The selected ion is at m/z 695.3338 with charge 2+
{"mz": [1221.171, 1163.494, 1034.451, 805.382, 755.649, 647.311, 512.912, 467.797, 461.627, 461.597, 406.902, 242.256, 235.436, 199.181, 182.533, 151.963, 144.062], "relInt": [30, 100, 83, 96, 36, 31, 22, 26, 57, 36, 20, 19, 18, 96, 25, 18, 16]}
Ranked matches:
1. LIENDGTGAEQSR, probability 0.90
Mods: none
Calculated mass: 1388.6532 Da
Error: -0.1 ppm
Bonds covered: 4 of 12
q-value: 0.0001
Peak identities: [(199.181, "a2"), (647.311, "y6"), (805.382, "y8"), (1034.451, "y10"), (1163.494, "y11")]

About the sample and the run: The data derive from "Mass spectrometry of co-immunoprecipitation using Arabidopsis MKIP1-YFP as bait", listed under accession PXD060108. The sample was taken from Arabidopsis thaliana. Conditions of this sample: strain: Col-0; extract: anti-YFP co-immunoprecipitate. Protease for the digest: trypsin. Mass spectrometer: Q Exactive. Fragments with a clear isotope pattern were recalculated as singly charged ions.